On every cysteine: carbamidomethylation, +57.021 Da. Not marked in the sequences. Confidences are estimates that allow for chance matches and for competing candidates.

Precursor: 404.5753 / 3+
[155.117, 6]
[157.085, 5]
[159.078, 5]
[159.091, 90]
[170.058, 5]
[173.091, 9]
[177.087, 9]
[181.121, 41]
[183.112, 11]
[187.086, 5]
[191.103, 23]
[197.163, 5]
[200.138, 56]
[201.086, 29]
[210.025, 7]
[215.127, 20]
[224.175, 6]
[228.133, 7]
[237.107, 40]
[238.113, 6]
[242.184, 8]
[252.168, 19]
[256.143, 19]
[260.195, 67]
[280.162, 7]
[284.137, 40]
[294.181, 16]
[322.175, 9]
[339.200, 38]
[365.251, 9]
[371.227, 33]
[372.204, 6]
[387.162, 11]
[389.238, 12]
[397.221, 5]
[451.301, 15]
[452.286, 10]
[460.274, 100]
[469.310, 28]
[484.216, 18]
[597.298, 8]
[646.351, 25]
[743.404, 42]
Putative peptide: NIKLPWAEIK [0.99]
Modifications: none; Elemental formula: C58H94N14O14; Precursor error: -2.7 ppm; Backbone bonds with an ion: 6 of 9; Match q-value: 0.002; Neutral mass: 1210.704 Da
Marked peaks: 260.195 [y2], 389.238 [y3], 460.274 [y4], 646.351 [y5], 743.404 [y6], 372.204 [y6++], 228.133 [b2], 469.310 [b4], 242.184 [y2-H2O], 371.227 [y3-H2O], 339.200 [b3-NH3], 451.301 [b4-H2O], 452.286 [b4-NH3], 200.138 [a2], 173.091 [int(AE-CO)], 201.086 [int(AE)], 256.143 [int(PW-CO)], 284.137 [int(PW)], 387.162 [int(WAE)], 397.221 [int(LPW)], 484.216 [int(PWAE)], 597.298 [int(PWAEI)], 159.091 [immonium W]

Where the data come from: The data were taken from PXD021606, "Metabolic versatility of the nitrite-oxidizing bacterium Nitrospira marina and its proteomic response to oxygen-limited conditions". Organism(s): Nitrospira marina Nb-295. Sample conditions: strain: Nb-295; material: cells. Digestion: trypsin. Spectra were acquired on Q Exactive.